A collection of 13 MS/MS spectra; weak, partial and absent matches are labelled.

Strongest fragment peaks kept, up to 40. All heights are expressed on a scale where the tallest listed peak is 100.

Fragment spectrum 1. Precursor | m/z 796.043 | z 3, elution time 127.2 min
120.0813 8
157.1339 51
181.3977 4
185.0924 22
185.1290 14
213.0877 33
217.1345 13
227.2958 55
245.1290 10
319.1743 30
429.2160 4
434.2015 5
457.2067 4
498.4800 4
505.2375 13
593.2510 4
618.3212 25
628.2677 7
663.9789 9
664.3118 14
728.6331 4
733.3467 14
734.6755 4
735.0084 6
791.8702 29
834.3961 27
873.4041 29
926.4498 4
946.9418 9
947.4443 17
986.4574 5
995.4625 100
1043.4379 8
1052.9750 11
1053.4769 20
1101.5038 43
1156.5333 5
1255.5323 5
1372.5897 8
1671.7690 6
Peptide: AIPDPFYGLENEAITDIADSGR + a sodium ion in place of a proton (+21.982 Da) (site open)
Match probability: 90%
Peak labels:
m/z 120.0813: Imm-F
m/z 157.1339: a2
m/z 185.0924: int PD-CO
m/z 185.1290: b2
m/z 213.0877: int PD
m/z 217.1345: int PF-CO
m/z 245.1290: int PF
m/z 319.1743: y3
m/z 434.2015: y4
m/z 457.2067: int PDPF
m/z 505.2375: y5
m/z 618.3212: y6
m/z 733.3467: y7
m/z 734.6755: y20+++
m/z 735.0084: y20+++ M+1
m/z 791.8702: y15++
m/z 834.3961: y8
m/z 873.4041: y16++
m/z 946.9418: y17++
m/z 947.4443: y17++ M+1
m/z 986.4574: y18-H2O++
m/z 995.4625: y18++
m/z 1052.9750: y19++
m/z 1053.4769: y19++ M+1
m/z 1101.5038: y20++

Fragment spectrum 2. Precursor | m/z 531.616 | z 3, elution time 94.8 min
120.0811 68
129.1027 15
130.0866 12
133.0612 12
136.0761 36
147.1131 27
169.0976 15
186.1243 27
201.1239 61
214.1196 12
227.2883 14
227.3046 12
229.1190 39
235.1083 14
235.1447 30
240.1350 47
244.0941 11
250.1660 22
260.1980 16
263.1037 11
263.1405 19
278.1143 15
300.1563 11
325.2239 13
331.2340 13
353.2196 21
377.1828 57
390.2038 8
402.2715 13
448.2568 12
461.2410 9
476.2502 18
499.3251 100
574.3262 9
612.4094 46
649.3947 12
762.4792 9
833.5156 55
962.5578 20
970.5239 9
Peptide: VYNVFDN[+0.9840]QLPAALK
Match probability: 70%
Other contenders: VYNVFDNQ[+0.9840]LPAALK (confidence 25%)
Peak labels for the leading candidate:
m/z 120.0811: Imm-F
m/z 129.1027: y1-H2O
m/z 130.0866: y1-NH3
m/z 136.0761: Imm-Y
m/z 147.1131: y1
m/z 169.0976: int PA
m/z 186.1243: int NV-CO
m/z 214.1196: int NV
m/z 235.1083: int FD-CO
m/z 235.1447: a2
m/z 240.1350: int PAA
m/z 244.0941: int N[+0.9840]Q
m/z 250.1660: y5++
m/z 260.1980: y2
m/z 263.1037: int FD
m/z 263.1405: b2
m/z 278.1143: int YN
m/z 331.2340: y3
m/z 353.2196: int LPAA
m/z 377.1828: b3
m/z 402.2715: y4
m/z 448.2568: a4
m/z 476.2502: b4
m/z 499.3251: y5
m/z 612.4094: y6
m/z 970.5239: y9

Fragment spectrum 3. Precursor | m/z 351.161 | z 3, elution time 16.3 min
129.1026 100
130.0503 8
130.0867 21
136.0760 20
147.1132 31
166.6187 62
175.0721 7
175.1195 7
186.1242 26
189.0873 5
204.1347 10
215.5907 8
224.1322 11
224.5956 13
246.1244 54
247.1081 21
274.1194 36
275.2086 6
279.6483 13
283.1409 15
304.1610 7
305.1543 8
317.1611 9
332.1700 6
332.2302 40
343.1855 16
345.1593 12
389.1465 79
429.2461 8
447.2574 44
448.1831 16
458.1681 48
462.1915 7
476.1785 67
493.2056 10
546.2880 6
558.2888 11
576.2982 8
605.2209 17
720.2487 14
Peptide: QYD[-18.0106]SEDGKK
Match probability: 75%
Other contenders: anything else (confidence 25%)
Peak labels:
m/z 129.1026: y1-H2O
m/z 130.0867: y1-NH3
m/z 136.0760: Imm-Y
m/z 147.1132: y1
m/z 166.6187: y3++
m/z 186.1242: int GK
m/z 224.1322: y4++
m/z 274.1194: b2-H2O
m/z 275.2086: y2
m/z 279.6483: y5-H2O++
m/z 332.1700: y6++
m/z 332.2302: y3
m/z 345.1593: precursor-H2O+++
m/z 389.1465: b3
m/z 429.2461: y4-H2O
m/z 447.2574: y4
m/z 448.1831: a4
m/z 458.1681: b4-H2O
m/z 476.1785: b4
m/z 558.2888: y5-H2O
m/z 576.2982: y5
m/z 605.2209: b5
m/z 720.2487: b6

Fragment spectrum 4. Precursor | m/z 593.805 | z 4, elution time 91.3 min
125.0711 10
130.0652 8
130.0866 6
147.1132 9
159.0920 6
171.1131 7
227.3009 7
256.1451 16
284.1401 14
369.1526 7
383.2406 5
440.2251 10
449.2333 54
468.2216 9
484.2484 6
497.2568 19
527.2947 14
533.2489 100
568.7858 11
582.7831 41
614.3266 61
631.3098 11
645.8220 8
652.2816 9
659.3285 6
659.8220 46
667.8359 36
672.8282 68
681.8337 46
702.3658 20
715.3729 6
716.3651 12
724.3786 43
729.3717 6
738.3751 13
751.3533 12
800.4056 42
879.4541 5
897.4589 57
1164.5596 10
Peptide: IGSSLIAQAADVPTLPWSGSHVK with a potassium ion in place of a proton (+37.956 Da) (unlocalised)
Match probability: 40%
Other contenders: anything else (confidence 60%)
Peak labels:
m/z 130.0866: y1-NH3
m/z 147.1132: y1
m/z 159.0920: Imm-W
m/z 171.1131: b2
m/z 369.1526: int SGSH
m/z 383.2406: y3
m/z 440.2251: y8-H2O++
m/z 449.2333: y8++
m/z 497.2568: y9-NH3++
m/z 527.2947: y5
m/z 614.3266: y6
m/z 652.2816: int PWSGSH
m/z 800.4056: y7
m/z 879.4541: y8-H2O
m/z 897.4589: y8
m/z 1164.5596: b12

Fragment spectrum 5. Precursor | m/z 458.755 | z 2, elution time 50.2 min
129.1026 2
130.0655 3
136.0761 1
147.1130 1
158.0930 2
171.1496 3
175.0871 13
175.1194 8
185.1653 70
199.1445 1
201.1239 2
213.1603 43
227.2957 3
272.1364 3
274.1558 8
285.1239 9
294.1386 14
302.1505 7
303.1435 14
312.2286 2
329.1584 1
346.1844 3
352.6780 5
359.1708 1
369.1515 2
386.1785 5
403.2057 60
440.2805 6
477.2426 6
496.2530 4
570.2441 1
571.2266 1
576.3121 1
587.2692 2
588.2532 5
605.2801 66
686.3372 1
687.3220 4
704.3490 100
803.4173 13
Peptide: LVVW[+15.9949]GGNR
Match probability: 90%
Peak labels:
m/z 158.0930: y1-NH3
m/z 171.1496: int VV-CO
m/z 175.1194: y1
m/z 185.1653: a2
m/z 199.1445: int VV
m/z 213.1603: b2
m/z 272.1364: y2-NH3
m/z 274.1558: int VW[+15.9949]-CO
m/z 302.1505: int VW[+15.9949]
m/z 303.1435: y5++
m/z 312.2286: b3
m/z 329.1584: y3-NH3
m/z 346.1844: y3
m/z 352.6780: y6++
m/z 359.1708: int VW[+15.9949]G
m/z 386.1785: y4-NH3
m/z 403.2057: y4
m/z 588.2532: y5-NH3
m/z 605.2801: y5
m/z 687.3220: y6-NH3
m/z 704.3490: y6
m/z 803.4173: y7

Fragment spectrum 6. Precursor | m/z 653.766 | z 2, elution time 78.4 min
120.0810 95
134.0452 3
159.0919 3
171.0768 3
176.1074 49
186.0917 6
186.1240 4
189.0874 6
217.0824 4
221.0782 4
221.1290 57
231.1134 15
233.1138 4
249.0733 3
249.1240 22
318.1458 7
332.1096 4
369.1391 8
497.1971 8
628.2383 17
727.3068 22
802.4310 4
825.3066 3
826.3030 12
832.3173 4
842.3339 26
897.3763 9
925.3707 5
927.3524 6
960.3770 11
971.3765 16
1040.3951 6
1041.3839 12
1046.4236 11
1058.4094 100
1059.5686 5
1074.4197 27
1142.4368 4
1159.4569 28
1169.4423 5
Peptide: unassigned

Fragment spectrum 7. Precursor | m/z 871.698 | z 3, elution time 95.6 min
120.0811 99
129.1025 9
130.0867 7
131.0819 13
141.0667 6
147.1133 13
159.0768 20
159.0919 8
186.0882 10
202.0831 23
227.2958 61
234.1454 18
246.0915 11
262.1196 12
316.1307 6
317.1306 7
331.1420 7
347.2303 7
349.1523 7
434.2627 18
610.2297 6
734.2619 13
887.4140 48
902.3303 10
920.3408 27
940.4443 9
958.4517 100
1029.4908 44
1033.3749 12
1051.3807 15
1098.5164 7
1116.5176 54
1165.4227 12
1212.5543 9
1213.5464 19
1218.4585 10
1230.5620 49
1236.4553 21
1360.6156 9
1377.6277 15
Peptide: ASGGSSGDDWMNAFNSAAN[-17.0265]GPSDSLSK
Match probability: 70%
Other contenders: anything else (confidence 30%)
Peak labels:
m/z 120.0811: Imm-F
m/z 129.1025: y1-H2O
m/z 130.0867: y1-NH3
m/z 131.0819: a2
m/z 141.0667: b2-H2O
m/z 147.1133: y1
m/z 159.0768: b2
m/z 159.0919: Imm-W
m/z 186.0882: int NA
m/z 202.0831: int NS
m/z 234.1454: y2
m/z 246.0915: int MN
m/z 262.1196: int FN
m/z 317.1306: int MNA
m/z 331.1420: int FNS-H2O
m/z 347.2303: y3
m/z 349.1523: int FNS
m/z 434.2627: y4
m/z 734.2619: b9
m/z 887.4140: y9
m/z 902.3303: b10-H2O
m/z 920.3408: b10
m/z 940.4443: y10-H2O
m/z 958.4517: y10
m/z 1029.4908: y11
m/z 1033.3749: b11-H2O
m/z 1051.3807: b11
m/z 1098.5164: y12-H2O
m/z 1116.5176: y12
m/z 1165.4227: b12
m/z 1212.5543: y13-H2O
m/z 1213.5464: y13-NH3
m/z 1218.4585: b13-H2O
m/z 1230.5620: y13
m/z 1236.4553: b13
m/z 1360.6156: y14-NH3
m/z 1377.6277: y14

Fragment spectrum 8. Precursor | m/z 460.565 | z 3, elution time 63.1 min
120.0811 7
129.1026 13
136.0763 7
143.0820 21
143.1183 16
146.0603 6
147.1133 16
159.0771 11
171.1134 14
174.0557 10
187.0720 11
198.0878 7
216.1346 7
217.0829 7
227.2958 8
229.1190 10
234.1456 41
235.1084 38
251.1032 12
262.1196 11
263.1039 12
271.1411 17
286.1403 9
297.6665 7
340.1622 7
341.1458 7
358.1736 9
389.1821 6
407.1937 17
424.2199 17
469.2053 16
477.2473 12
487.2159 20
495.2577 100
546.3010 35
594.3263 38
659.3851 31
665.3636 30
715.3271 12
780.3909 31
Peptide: AAQSEIDAVAW[+3.9949]SK
Match probability: 90%
Peak labels:
m/z 129.1026: y1-H2O
m/z 143.0820: b2
m/z 143.1183: int AV-CO
m/z 147.1133: y1
m/z 159.0771: int DA-CO
m/z 171.1134: int AV
m/z 187.0720: int DA
m/z 216.1346: y2-H2O
m/z 217.0829: int SE
m/z 229.1190: int ID
m/z 234.1456: y2
m/z 262.1196: int AW[+3.9949]
m/z 271.1411: b3
m/z 286.1403: int DAV
m/z 297.6665: y5++
m/z 340.1622: b4-H2O
m/z 341.1458: b4-NH3
m/z 358.1736: b4
m/z 407.1937: y3-NH3
m/z 424.2199: y3
m/z 469.2053: b5-H2O
m/z 477.2473: y4-H2O
m/z 487.2159: b5
m/z 495.2577: y4
m/z 594.3263: y5
m/z 665.3636: y6
m/z 715.3271: b7
m/z 780.3909: y7

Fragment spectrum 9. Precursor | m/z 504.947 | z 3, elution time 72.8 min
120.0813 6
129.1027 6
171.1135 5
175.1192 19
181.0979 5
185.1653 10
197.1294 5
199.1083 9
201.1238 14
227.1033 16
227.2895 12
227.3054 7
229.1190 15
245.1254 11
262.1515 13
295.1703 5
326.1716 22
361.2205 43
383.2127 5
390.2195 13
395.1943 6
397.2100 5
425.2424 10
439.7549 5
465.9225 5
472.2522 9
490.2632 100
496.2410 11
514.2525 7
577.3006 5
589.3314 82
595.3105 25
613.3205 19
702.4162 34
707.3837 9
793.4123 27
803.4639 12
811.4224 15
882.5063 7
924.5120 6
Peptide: VPQ[+0.9840]VSTPTLVEVSR
Match probability: 99%
Peak labels:
m/z 171.1135: int TP-CO
m/z 175.1192: y1
m/z 181.0979: int TP-H2O
m/z 197.1294: b2
m/z 199.1083: int TP
m/z 201.1238: int Q[+0.9840]V-CO
m/z 227.1033: int PQ[+0.9840]
m/z 229.1190: int Q[+0.9840]V
m/z 245.1254: y2-NH3
m/z 262.1515: y2
m/z 295.1703: y5++
m/z 326.1716: b3
m/z 361.2205: y3
m/z 425.2424: b4
m/z 472.2522: y4-H2O
m/z 490.2632: y4
m/z 514.2525: int PQ[+0.9840]VST
m/z 589.3314: y5
m/z 595.3105: b6-H2O
m/z 613.3205: b6
m/z 702.4162: y6
m/z 707.3837: y13++
m/z 793.4123: b8-H2O
m/z 803.4639: y7
m/z 811.4224: b8
m/z 882.5063: y8-H2O
m/z 924.5120: b9

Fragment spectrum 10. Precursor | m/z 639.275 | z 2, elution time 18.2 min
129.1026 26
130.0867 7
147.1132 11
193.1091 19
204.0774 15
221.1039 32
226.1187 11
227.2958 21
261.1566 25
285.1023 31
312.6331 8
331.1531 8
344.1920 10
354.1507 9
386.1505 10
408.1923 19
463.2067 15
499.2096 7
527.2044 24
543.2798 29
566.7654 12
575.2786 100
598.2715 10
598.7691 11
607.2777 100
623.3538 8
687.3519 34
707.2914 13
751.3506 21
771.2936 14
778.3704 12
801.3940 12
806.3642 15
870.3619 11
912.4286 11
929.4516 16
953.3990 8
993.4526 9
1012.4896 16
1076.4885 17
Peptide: HM[+15.9949]QNPMVM[+31.9898]NK
Match probability: 45%
Other contenders: HM[+15.9949]QNPM[+31.9898]VMNK (confidence 40%); H[+15.9949]MQNPM[+31.9898]VMNK (confidence 5%)
Peak labels for the leading candidate:
m/z 129.1026: y1-H2O
m/z 130.0867: y1-NH3
m/z 147.1132: y1
m/z 221.1039: b2-CH4SO
m/z 261.1566: y2
m/z 285.1023: b2
m/z 312.6331: b5++
m/z 463.2067: b4-CH4SO
m/z 499.2096: a4
m/z 527.2044: b4
m/z 607.2777: precursor-CH4SO++
m/z 751.3506: y6
m/z 953.3990: b8-CH4SO
m/z 993.4526: y8
m/z 1076.4885: y9-CH4SO

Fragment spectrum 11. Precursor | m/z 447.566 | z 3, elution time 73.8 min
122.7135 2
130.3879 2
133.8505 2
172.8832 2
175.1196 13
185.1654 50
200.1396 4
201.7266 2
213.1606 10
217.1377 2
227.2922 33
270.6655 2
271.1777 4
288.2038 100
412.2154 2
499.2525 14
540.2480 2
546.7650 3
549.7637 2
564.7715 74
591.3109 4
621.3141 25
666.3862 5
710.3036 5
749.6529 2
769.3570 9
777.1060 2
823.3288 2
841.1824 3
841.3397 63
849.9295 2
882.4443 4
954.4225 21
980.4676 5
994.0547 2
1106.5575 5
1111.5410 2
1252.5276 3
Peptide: VIMSSPLSTDLR with a sodium ion in place of a proton (+21.982 Da); the site is not settled
Match probability: 90%
Protein: Large ribosomal subunit protein uL24z (RPL26A, P51414); Taxon: Arabidopsis thaliana
Peak labels:
m/z 175.1196: y1
m/z 185.1654: a2
m/z 213.1606: b2
m/z 271.1777: y2-NH3
m/z 288.2038: y2
m/z 412.2154: y7++
m/z 499.2525: y9++
m/z 564.7715: y10++
m/z 621.3141: y11++
m/z 980.4676: y9-NH3

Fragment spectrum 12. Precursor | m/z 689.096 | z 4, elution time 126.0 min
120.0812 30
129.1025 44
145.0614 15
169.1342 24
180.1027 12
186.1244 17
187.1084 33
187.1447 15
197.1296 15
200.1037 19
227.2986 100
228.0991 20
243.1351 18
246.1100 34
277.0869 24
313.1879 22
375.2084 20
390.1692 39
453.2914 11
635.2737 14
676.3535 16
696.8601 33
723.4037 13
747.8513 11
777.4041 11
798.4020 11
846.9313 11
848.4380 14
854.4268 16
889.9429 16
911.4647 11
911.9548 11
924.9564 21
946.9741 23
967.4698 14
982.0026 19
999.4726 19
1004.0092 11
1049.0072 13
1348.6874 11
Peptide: SGTIM[+15.9949]ELLAEDGKPVSVDTPLFVIAP + a calcium ion in place of two protons (+37.947 Da) (site open)
Match probability: 40%
Other contenders: anything else (confidence 60%)
Peak labels:
m/z 120.0812: Imm-F
m/z 145.0614: b2
m/z 187.1084: y2
m/z 228.0991: b3-H2O
m/z 246.1100: b3
m/z 390.1692: int IM[+15.9949]E
m/z 635.2737: b6
m/z 846.9313: y16++
m/z 946.9741: y18++

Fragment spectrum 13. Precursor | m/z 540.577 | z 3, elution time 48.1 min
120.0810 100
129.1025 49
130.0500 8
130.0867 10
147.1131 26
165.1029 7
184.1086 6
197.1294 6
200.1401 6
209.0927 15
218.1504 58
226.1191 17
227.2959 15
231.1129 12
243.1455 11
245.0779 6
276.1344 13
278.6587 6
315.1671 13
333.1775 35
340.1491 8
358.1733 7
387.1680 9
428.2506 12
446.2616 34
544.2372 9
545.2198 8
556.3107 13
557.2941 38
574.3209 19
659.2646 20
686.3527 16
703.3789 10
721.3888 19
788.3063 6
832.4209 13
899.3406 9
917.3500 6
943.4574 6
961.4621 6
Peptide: NKDGEDEE[-18.0106]FQIDAK
Match probability: 85%
Other contenders: anything else (confidence 15%)
Peak labels:
m/z 120.0810: Imm-F
m/z 129.1025: y1-H2O
m/z 130.0867: y1-NH3
m/z 147.1131: y1
m/z 200.1401: y2-H2O
m/z 218.1504: y2
m/z 226.1191: b2-NH3
m/z 243.1455: b2
m/z 245.0779: int ED
m/z 276.1344: int FQ
m/z 278.6587: y5-H2O++
m/z 315.1671: y3-H2O
m/z 333.1775: y3
m/z 358.1733: b3
m/z 387.1680: int E[-18.0106]FQ
m/z 428.2506: y4-H2O
m/z 446.2616: y4
m/z 544.2372: b5
m/z 556.3107: y5-H2O
m/z 557.2941: y5-NH3
m/z 574.3209: y5
m/z 659.2646: b6
m/z 703.3789: y6-H2O
m/z 721.3888: y6
m/z 788.3063: b7
m/z 832.4209: y7
m/z 899.3406: b8
m/z 943.4574: y8-H2O
m/z 961.4621: y8

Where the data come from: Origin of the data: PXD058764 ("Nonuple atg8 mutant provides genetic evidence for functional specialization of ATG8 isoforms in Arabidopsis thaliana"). Sample: Arabidopsis thaliana. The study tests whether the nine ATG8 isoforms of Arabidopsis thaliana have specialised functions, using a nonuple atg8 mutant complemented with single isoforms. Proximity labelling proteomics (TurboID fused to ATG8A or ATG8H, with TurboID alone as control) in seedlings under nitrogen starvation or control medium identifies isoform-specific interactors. Sample details: strain: Col-0; material: seedlings, 7-day-old; extract: streptavidin pull-down of biotinylated proteins, on-bead trypsin digest. Proteolytic enzyme: trypsin. Data were collected with HCD fragmentation on Orbitrap Exploris 480.